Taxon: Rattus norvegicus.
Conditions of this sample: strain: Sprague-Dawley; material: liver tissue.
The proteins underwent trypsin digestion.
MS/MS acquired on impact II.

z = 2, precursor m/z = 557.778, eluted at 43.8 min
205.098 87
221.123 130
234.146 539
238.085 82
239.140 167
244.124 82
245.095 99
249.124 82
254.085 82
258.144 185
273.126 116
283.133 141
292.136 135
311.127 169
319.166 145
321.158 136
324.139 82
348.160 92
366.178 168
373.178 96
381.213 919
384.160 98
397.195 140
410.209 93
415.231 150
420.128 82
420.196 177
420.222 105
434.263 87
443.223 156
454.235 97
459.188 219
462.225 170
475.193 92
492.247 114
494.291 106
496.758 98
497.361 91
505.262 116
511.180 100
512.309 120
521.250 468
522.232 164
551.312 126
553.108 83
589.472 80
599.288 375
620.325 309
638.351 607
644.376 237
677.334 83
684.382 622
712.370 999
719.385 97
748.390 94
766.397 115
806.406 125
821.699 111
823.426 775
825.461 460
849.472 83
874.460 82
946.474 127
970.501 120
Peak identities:
234.146: y2 +SK
381.213: y3 +F
494.291: y4 +I
551.312: y5 +G
638.351: y6 +S
766.397: y7 +Q
823.426: y8 +G
970.501: y9 +F
748.390: y7-H2O
806.406: y8-NH3
505.262: y10-H2O 2+
258.144: int. SGI
Candidate peptides:
1) SGFGQSGIFSK: 0.99
Modified residues: none
Chemical formula: C50H75N13O16
Calculated mass: 1113.5455 Da
Matched intensity: 31%
Bond coverage: 8 of 10
Organism: Rattus norvegicus
Stretches of unproven order: S1-G2, S10-K11